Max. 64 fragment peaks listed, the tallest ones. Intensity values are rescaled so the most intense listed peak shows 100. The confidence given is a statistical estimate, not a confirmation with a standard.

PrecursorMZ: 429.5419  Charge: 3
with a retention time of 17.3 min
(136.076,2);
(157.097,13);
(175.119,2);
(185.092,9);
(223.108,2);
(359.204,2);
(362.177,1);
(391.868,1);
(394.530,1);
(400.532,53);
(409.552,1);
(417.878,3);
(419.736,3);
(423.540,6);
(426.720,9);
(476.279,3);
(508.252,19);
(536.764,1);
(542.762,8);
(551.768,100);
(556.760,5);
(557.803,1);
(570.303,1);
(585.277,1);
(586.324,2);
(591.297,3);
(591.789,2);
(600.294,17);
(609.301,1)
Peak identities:
175.119 → y1
359.204 → y3
609.301 → y5
426.720 → y7++
508.252 → y8++
551.768 → y9++
600.294 → y10++
400.532 → y10+++
185.092 → b2
556.760 → b10++
542.762 → y9-H2O++
157.097 → a2
423.540 → prec-H2O+++
136.076 → Imm-Y
Top candidate: SPSYSRYSPSR (prob. 0.99)
PTMs: none
Theoretical neutral mass: 1285.6051 Da
Precursor error: -1.0 ppm
Neutral mass: 1285.604 Da

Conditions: Sample details: run type: standard. Fragmentation was done with HCD. The sample consists of synthetic peptides.